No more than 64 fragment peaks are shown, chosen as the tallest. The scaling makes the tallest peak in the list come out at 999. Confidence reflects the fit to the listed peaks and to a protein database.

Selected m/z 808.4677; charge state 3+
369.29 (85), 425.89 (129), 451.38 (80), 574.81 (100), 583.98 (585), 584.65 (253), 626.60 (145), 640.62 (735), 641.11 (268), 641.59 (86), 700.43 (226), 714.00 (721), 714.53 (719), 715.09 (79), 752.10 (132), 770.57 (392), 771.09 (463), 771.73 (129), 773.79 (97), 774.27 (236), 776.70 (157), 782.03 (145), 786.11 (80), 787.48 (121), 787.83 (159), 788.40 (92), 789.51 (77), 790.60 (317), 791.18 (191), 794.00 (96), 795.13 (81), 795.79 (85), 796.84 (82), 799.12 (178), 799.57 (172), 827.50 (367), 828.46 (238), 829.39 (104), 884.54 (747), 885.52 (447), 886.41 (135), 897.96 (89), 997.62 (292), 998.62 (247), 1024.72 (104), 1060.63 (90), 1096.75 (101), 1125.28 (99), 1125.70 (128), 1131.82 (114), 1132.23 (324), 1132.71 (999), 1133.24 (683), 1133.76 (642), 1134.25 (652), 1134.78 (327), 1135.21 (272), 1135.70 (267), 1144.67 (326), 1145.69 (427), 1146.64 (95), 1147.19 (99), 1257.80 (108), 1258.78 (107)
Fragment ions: [(827.50, "y6"), (884.54, "y7 +G"), (997.62, "y8 +I"), (1144.67, "y9 +F"), (1257.80, "y10 +I"), (787.83, "y13++ +TSQ"), (369.29, "b1++ +[TMTpro]-K[TMTpro]"), (425.89, "b2++ +I"), (583.98, "b5++ +TSQ"), (640.62, "b6++ +I"), (714.00, "b7++ +F"), (770.57, "b8++ +I"), (799.12, "b9++ +G"), (1125.28, "b14++"), (828.46, "y6 13C"), (885.52, "y7 13C"), (1258.78, "y10 13C")]
Interpretation: [TMTpro]-K[TMTpro]ITSQIFIGPTYYQR (prob. 99%)
Modified residues: a TMTpro tag on the N-terminus and a TMTpro tag on K1
Molecular formula: C101[13C]14H181N23[15N]4O29
Theoretical neutral mass: 2422.3870 Da
Matched intensity: 35%
Bond coverage: 8 of 14
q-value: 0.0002
Protein match: DNA-directed RNA polymerase II subunit RPB2 (POLR2B, P30876)
Organism: Homo sapiens
Measured neutral mass: 2422.381 Da

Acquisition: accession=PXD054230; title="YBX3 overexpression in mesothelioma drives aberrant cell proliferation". The sample analysed here came from Homo sapiens. OOPS (AGPC phase partition) interfaces and inputs solubilised in RapiGest, reduced, alkylated, trypsin digested, TMTpro labelled, high-pH reverse-phase fractionated; nano-LC C18 on Orbitrap Eclipse, DDA with TMT MS2/MS3. Sample details: material: cultured cells; extract: OOPS interface (RNA-bound proteins); mixed conditions: mesothelioma patient-derived cell lines 7T, 8T, 13T and healthy primary control cells. Enzyme: trypsin. Acquired with CID fragmentation. The fragment scans are low resolution (about ±0.5 m/z).